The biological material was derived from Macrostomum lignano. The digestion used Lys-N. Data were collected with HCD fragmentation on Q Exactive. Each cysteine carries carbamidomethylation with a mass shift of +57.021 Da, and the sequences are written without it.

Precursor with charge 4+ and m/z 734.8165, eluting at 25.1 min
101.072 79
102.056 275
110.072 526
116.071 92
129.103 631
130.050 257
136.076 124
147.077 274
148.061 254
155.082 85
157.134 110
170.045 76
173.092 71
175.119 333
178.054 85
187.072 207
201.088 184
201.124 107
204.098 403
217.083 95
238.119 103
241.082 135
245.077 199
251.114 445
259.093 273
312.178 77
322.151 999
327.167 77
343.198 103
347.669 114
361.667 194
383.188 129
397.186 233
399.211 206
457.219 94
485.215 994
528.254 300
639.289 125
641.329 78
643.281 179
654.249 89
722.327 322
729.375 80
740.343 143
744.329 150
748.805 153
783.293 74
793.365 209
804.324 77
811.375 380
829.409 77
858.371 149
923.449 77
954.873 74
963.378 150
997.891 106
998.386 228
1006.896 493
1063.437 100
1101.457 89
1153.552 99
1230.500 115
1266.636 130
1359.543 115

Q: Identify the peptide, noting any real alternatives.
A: {"[Acetyl]-AHAYPGTAISGDEQHEENENTDESHR": 0.99}

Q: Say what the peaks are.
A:
  175.119 y1 +R
  312.178 y2 +H
  399.211 y3 +S
  528.254 y4 +E
  643.281 y5 +D
  744.329 y6 +T
  858.371 y7 +N
  1101.457 y9 +NE
  1230.500 y10 +E
  1359.543 y11 +E
  748.805 y12^2+ +H
  963.378 y16^2+
  1006.896 y17^2+ +S
  1063.437 y18^2+ +I
  251.114 b2 +[Acetyl]-AH
  322.151 b3 +A
  485.215 b4 +Y
  639.289 b6 +PG
  740.343 b7 +T
  811.375 b8 +A
  804.324 y13-NH3^2+
  954.873 y16-NH3^2+
  997.891 y17-H2O^2+
  998.386 y17-NH3^2+
  722.327 b7-H2O
  361.667 b7-H2O^2+
  793.365 b8-H2O
  397.186 b8-H2O^2+
  457.219 a4
  155.082 internal PG
  173.092 internal TA
  201.124 internal IS
  217.083 internal TD
  241.082 internal EE-H2O
  245.077 internal DE
  259.093 internal EE
  327.167 internal PGTA
  343.198 internal GTAI
  101.072 Imm-Q
  102.056 Imm-E
  110.072 Imm-H
  136.076 Imm-Y

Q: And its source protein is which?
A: J domain-containing protein (BOX15_Mlig001090g1, A0A267FGF0), residues 71 to 96 (shared; other genes: 1).

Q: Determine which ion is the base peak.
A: For m/z 322.151, the assignment is b3: the first 3 residues (AHA), charge 1+.

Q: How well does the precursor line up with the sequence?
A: m/z calculated: 734.8133. Resulting error: +4.4 ppm.

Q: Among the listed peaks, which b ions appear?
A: b2, b3, b4, b6, b7 and b8.